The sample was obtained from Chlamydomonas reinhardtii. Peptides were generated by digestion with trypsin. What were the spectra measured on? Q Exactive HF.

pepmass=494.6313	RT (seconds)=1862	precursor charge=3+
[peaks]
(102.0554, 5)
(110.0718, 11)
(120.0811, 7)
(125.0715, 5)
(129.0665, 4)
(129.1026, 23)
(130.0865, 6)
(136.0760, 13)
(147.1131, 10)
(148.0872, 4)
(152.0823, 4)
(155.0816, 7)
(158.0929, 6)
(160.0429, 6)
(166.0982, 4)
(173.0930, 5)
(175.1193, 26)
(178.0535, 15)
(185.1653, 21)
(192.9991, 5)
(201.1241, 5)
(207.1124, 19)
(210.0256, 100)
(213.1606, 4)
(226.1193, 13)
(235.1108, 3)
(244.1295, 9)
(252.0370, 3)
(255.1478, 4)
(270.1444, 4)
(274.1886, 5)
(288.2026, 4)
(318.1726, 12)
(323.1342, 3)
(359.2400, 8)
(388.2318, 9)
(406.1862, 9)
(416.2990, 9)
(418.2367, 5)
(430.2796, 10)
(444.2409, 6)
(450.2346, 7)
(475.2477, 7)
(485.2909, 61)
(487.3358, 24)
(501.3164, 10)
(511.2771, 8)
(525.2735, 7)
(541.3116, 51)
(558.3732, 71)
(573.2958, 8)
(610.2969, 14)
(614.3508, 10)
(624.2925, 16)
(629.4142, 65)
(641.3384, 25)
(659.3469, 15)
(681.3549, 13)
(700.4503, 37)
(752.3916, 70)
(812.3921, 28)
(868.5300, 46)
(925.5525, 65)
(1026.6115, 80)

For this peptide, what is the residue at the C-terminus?
It is lysine (K).

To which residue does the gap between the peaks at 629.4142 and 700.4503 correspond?
gap=71.0361; residue=alanine (A); residue mass=71.0371

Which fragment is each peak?
y11 = 1026.61 | y5 = 558.37 | y6 = 629.41 | y10 = 925.55 | y9 = 868.53 | y7 = 700.45 | y4 = 487.34 | y1-H2O = 129.10 | a2 = 185.17 | internal-GPA = 226.12 | y1 = 147.11 | b6 = 614.35 | y3 = 416.30 | y1-NH3 = 130.09 | b9-H2O^2 = 418.24 | b2 = 213.16

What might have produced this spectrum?
LVDKTGPAAAAALRK, very strong